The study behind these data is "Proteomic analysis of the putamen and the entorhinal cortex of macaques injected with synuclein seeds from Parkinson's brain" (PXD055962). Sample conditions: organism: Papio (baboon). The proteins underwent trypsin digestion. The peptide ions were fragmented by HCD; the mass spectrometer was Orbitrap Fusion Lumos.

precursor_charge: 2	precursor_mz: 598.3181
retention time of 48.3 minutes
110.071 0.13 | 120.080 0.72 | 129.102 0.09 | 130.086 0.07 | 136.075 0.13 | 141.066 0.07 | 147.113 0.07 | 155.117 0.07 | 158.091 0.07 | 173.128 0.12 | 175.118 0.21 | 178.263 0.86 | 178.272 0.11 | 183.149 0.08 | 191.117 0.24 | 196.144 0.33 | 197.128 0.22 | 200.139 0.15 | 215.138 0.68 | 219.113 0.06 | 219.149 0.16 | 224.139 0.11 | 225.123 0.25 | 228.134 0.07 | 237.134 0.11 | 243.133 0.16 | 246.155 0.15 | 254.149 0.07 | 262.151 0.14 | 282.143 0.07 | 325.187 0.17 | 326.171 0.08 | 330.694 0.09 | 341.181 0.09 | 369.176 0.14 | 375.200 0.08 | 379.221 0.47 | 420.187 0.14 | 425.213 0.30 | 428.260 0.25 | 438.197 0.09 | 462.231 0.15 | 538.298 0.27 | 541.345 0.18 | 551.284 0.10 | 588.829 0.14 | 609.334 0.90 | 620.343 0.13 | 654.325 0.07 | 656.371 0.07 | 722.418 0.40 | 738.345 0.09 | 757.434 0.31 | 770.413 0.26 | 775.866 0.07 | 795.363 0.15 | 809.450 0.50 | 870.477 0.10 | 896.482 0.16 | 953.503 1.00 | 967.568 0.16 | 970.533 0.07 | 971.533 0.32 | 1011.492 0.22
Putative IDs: {"ELGSSIALYSR": 0.99}
Modifications: none; Chemical formula: C52H86N14O18; Calculated monoisotopic mass: 1194.6245 Da; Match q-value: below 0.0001; Source protein: Heat shock protein 75 kDa, mitochondrial (TRAP1, A0A096NLD3); Position in protein: 358-368; Order not fixed by the main ion series: E1-L2
Interpreted peaks:
ion	m/z
y1	175.118
y2	262.151
y3	425.213
y4	538.298
y5	609.334
y6	722.418
y7	809.450
y8	896.482
y9	953.503
b2	243.133
y1-17	158.091
b2-18	225.123
b3-18	282.143
b4-18	369.176
a2	215.138
Y immonium	136.075